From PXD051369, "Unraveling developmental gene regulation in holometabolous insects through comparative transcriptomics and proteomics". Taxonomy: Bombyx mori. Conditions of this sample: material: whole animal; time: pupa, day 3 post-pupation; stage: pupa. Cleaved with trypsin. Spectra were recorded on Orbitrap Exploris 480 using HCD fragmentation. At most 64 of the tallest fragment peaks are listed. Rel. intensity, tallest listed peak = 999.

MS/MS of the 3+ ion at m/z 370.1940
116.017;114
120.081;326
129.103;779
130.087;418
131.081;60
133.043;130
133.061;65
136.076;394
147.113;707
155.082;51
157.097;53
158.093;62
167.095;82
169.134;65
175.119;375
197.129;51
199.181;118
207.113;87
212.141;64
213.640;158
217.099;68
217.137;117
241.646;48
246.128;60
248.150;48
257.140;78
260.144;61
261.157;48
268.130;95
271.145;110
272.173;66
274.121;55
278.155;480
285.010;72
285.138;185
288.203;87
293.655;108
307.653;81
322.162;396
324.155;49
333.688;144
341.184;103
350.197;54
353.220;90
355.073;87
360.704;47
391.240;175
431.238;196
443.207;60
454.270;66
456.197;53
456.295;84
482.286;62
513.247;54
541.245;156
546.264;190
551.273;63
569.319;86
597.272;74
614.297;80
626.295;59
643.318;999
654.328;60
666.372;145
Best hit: HFSAPSH(+57.02)IR (prob. 90%)
PTMs: carbamidomethylation on H7
Molecular formula: C49H73N17O13
Calculated monoisotopic mass: 1107.5574 Da
Precursor mass error: +2.5 ppm
Cleavages seen: 6 of 8
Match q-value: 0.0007
Source protein: Ribosomal protein L26 (RpL26, Q5UAR3)
Position in protein: 18-26
Measured neutral mass: 1107.560 Da
Peak assignments: 120.081 = Imm-F; 158.093 = y1-17; 175.119 = y1; 241.646 = y3^2; 257.140 = a2; 285.138 = b2; 288.203 = y2; 333.688 = y5^2; 443.207 = b4; 482.286 = y3; 569.319 = y4; 666.372 = y5